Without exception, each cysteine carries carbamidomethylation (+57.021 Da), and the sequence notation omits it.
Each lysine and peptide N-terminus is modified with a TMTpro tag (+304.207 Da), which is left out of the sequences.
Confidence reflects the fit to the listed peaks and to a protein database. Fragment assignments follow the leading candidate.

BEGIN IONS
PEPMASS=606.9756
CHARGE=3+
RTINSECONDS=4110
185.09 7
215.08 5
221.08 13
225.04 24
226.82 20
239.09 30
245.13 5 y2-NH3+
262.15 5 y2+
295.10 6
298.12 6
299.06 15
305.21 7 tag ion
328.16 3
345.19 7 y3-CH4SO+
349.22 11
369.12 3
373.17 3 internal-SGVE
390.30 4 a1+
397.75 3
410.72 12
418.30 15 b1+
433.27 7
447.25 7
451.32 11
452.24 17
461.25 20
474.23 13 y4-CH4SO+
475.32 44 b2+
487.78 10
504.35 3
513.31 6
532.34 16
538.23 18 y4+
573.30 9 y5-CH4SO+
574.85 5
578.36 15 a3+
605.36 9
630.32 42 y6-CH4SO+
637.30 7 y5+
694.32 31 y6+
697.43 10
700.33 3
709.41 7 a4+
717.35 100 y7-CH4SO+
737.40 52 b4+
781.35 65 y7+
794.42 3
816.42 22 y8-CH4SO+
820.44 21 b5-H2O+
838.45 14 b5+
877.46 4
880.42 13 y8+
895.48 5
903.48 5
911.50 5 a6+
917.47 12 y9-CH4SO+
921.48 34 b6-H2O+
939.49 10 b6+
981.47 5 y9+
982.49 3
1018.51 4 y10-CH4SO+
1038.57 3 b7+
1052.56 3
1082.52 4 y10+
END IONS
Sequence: LGMMTTVSGVEM[Oxidation]SR
Conf.: high
Lower-ranked matches: none close
Monoisotopic mass: 1817.9010 Da; Neutral mass: 1817.905 Da; Residues the ladder does not order: E11-M12, S13-R14

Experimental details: The protease here was trypsin. The experiment used Orbitrap Fusion Lumos as its mass spectrometer.